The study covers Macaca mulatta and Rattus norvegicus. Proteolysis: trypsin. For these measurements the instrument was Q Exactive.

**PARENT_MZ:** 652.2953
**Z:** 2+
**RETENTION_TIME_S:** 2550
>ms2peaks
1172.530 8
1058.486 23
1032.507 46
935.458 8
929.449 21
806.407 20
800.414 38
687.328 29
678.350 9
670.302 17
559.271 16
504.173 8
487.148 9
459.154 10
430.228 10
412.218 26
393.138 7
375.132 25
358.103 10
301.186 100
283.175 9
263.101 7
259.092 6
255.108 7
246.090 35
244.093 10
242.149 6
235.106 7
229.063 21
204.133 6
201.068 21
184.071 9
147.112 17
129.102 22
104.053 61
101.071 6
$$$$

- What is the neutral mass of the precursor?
  1302.576 Da, the result of (m/z minus 1.00728) times 2.

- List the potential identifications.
  MNEEIQEEPGK
P(correct): 0.99
Close rivals: none found

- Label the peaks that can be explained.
  301.186 → y3
104.053 → imm. M
800.414 → y7
246.090 → b2
687.328 → y6
412.218 → y4-H2O
375.132 → b3
1058.486 → y9
129.102 → y1-H2O
929.449 → y8
229.063 → b2-NH3
147.112 → y1
670.302 → y6-NH3
559.271 → y5
244.093 → internal NE
358.103 → b3-NH3
430.228 → y4
487.148 → b4-NH3
283.175 → y3-H2O
504.173 → b4
1172.530 → y10
204.133 → y2
259.092 → internal EE
242.149 → internal IQ
101.071 → imm. Q